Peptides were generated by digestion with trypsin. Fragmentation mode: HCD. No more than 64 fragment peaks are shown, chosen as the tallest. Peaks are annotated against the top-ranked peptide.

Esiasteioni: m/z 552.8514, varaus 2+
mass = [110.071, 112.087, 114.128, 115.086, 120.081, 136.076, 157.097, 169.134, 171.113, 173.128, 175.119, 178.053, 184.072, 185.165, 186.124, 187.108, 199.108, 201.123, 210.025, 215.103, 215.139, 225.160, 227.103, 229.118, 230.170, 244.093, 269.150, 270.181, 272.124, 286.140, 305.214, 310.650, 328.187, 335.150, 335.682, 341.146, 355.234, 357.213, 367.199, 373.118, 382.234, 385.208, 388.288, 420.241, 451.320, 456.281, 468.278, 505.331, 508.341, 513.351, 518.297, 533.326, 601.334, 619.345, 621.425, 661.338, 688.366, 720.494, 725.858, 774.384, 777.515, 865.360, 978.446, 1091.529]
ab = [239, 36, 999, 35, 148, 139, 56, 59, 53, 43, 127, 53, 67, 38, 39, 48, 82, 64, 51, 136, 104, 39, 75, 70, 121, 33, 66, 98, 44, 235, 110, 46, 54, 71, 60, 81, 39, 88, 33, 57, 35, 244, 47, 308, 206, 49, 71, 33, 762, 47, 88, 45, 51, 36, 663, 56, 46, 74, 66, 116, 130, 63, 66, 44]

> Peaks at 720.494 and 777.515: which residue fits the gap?
That is a gap of 57.021, so it matches glycine (G) (residue mass 57.021).

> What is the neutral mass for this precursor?
Neutral mass: 1103.688 Da; formula: (m/z − 1.00728) × 2.

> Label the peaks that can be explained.
y1 451.320
y2 508.341
y3 621.425
y4 720.494
y5 777.515
b2 215.103
b3 328.187
b4 385.208
b4-H2O 367.199
a2 187.108
a4 357.213
internal-LGV 270.181
internal-DLG 286.140
intact tag 305.214

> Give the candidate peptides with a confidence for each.
VDLGVLGK(+304.21)
Estimated confidence: secure, 99%

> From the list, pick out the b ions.
b2, b3 and b4.

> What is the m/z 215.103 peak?
The peak at m/z 215.103 belongs to b2, i.e. the first 2 residues (VD), charge 1+.